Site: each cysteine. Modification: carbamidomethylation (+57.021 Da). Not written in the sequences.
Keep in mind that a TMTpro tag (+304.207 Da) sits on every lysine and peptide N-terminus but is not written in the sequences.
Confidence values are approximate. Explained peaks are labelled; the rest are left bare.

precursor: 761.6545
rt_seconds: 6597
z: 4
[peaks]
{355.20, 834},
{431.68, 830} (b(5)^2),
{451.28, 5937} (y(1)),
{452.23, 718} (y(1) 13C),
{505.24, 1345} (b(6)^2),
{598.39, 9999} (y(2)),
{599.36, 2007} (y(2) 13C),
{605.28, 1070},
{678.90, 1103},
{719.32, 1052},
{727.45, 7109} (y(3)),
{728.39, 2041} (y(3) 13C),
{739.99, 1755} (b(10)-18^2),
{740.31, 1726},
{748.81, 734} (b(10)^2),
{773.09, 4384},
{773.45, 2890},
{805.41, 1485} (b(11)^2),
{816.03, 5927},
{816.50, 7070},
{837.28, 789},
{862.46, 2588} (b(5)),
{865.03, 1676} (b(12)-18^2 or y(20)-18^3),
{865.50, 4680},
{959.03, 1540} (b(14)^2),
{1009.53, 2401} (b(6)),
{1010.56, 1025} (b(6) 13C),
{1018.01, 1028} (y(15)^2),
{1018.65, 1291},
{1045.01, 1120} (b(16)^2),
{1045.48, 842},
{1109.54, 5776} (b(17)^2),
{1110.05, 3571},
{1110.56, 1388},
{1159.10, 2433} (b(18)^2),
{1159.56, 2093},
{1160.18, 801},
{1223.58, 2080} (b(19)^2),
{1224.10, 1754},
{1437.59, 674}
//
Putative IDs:
- EISEVFPDQFIHLGGDEVEFK (0.90)
Theoretical neutral mass: 3042.5835 Da; Share of listed intensity explained: 56%; Bond coverage: 10 of 20; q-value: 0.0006; Precursor neutral mass: 3042.589 Da

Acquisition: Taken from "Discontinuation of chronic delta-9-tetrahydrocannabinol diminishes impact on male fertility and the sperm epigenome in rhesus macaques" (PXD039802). The sample originates from Macaca mulatta. Sample conditions: run type: fraction series; material: seminal fluid; mixed conditions: pre-THC, moderate THC, heavy THC and post-discontinuation samples plus pooled reference. Protein cleavage by trypsin. The mass spectrometer was Orbitrap Fusion. The fragment scans are low resolution (about ±0.5 m/z).